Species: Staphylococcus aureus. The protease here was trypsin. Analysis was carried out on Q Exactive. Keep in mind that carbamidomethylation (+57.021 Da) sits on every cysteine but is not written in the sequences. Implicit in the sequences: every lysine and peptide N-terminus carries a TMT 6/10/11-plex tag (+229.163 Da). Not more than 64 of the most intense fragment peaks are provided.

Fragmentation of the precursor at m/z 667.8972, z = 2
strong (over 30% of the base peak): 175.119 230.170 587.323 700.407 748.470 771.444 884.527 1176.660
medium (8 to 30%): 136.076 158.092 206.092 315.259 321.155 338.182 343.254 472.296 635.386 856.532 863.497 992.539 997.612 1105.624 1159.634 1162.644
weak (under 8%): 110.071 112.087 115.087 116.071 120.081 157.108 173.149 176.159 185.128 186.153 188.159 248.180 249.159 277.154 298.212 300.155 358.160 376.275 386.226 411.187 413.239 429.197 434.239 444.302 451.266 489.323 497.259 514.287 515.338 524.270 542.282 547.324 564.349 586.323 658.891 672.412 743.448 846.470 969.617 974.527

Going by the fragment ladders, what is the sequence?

The precursor, m/z 667.8972 with charge state 2+, has neutral mass 1333.780 Da.

We read the y series from the C-terminus, starting from water plus a proton (19.018):
y1 175.119: +156.101 = R
y2 338.182: +163.063 = Y
y3 451.266: +113.084 = L/I
y4 564.349: +113.083 = L/I
y5 635.386: +71.037 = A
y6 748.470: +113.084 = L/I
y7 863.497: +115.027 = D
y8 992.539: +129.042 = E
Subtracting the last y ion from MH+: 342.25 = L/I with the terminal +229.16

b ions in order from the N-terminus, measured from a proton (1.007):
b1 343.254: +342.247 = L/I with the terminal +229.16
b2 472.296: +129.042 = E
b3 587.323: +115.027 = D
b4 700.407: +113.084 = L/I
b5 771.444: +71.037 = A
b6 884.527: +113.083 = L/I
b7 997.612: +113.085 = L/I
Subtract the last b ion from the whole peptide (MH+, less water): 319.16 = a gap consistent with R + Y

For the matched peptide, LEDIALIYR, the calculated mass is 1333.781 Da. Note that the steps do not separate L from I.

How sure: near certain, 99%
Marked peaks: 175.119 is y1, 338.182 is y2, 451.266 is y3, 564.349 is y4, 635.386 is y5, 748.470 is y6, 863.497 is y7, 992.539 is y8, 343.254 is b1, 472.296 is b2, 587.323 is b3, 700.407 is b4, 771.444 is b5, 884.527 is b6, 997.612 is b7, 157.108 is y1-H2O, 158.092 is y1-NH3, 321.155 is y2-NH3, 434.239 is y3-NH3, 547.324 is y4-NH3, 846.470 is y7-NH3, 974.527 is y8-H2O, 315.259 is a1, 444.302 is a2, 672.412 is a4, 743.448 is a5, 856.532 is a6, 969.617 is a7, 658.891 is precursor-H2O^2+, 185.128 is int. IA, 249.159 is int. IY-CO, 277.154 is int. IY, 298.212 is int. IAL, 300.155 is int. DIA, 358.160 is int. EDI, 413.239 is int. DIAL, 429.197 is int. EDIA, 112.087 is imm R-NH3, 136.076 is imm Y, 230.170 is whole tag